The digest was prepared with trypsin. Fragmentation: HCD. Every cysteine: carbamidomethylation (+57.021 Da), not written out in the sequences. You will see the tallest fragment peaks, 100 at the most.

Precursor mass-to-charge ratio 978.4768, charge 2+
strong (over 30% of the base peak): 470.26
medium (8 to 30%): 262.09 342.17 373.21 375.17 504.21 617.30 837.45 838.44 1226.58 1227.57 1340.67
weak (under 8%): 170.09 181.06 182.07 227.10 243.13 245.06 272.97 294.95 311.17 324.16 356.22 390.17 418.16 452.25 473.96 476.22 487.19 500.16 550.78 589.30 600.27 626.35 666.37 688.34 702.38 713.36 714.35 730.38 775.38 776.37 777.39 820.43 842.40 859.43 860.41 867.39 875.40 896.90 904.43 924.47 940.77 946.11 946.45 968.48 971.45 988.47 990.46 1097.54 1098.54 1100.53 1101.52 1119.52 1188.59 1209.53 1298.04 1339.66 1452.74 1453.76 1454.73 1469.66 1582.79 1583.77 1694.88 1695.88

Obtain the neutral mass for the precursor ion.
Computed: 1954.939 Da. Method: (m/z − 1.00728) × 2.

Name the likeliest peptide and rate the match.
NM[+15.9949]LELLEEMPNGVPPEK 99%

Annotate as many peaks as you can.
227.10: int. PE, 243.13: int. LE, 245.06: b2-NH3+, 262.09: b2+, 311.17: b3-CH4SO+, 324.16: int. PPE, 356.22: int. LEL, 373.21: y3+, 375.17: b3+, 390.17: int. M[+15.9949]LE, 452.25: y4-H2O+, 470.26: y4+, 476.22: a4+, 487.19: b4-NH3+, 504.21: b4+, 589.30: a5+, 600.27: b5-NH3+, 617.30: b5+, 626.35: y6+, 713.36: b6-NH3+, 730.38: b6+, 820.43: y8-NH3+, 837.45: y8+, 842.40: b7-NH3+, 859.43: b7+, 924.47: b8-CH4SO+, 968.48: y9+, 971.45: b8-NH3+, 988.47: b8+, 1097.54: y10+, 1098.54: y10+ isotope, 1119.52: b9+, 1209.53: y11-NH3+, 1226.58: y11+, 1227.57: y11+ isotope, 1339.66: y12+, 1340.67: y12+ isotope, 1452.74: y13+, 1469.66: b13-NH3+, 1694.88: y15+, 1695.88: y15+ isotope

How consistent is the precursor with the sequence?
The error is +0.5 ppm, given a calculated m/z of 978.4763.

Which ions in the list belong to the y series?
y3, y4, y6, y8, y9, y10, y11, y12, y13 and y15.